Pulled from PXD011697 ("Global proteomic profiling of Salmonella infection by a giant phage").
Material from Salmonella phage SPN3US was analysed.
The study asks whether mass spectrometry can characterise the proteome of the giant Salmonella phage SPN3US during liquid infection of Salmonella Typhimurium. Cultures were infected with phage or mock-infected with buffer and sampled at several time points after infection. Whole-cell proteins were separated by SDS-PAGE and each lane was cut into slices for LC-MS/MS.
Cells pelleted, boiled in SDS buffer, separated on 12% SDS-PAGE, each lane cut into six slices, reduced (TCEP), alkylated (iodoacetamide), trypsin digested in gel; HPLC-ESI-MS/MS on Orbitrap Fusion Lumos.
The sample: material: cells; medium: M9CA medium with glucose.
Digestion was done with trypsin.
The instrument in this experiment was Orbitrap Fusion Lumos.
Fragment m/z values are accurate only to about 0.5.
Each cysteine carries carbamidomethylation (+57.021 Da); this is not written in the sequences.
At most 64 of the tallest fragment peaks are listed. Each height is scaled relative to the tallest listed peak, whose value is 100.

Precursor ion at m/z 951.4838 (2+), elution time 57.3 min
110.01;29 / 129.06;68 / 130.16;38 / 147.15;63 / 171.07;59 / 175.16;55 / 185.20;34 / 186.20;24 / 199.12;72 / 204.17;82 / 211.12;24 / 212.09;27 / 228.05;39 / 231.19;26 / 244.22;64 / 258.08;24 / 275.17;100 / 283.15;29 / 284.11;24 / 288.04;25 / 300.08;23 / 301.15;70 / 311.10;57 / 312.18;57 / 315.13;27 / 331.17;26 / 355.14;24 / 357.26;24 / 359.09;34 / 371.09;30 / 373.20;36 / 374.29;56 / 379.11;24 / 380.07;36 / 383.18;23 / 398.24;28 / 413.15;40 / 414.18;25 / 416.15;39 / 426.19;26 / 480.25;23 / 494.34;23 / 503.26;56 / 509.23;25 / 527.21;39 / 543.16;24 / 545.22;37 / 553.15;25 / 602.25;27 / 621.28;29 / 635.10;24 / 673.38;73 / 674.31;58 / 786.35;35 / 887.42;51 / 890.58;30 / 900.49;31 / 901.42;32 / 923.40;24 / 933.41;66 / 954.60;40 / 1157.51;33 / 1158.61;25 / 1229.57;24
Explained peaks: y1+ at 175.16; y4+ at 416.15; y5+ at 602.25; y7+ at 786.35; y8+ at 923.40; b3+ at 288.04; b4+ at 359.09; y4-H2O+ at 398.24; a4+ at 331.17; immonium H at 110.01
Call: TADAVGVHEVHAIWPGSR [medium, 80%]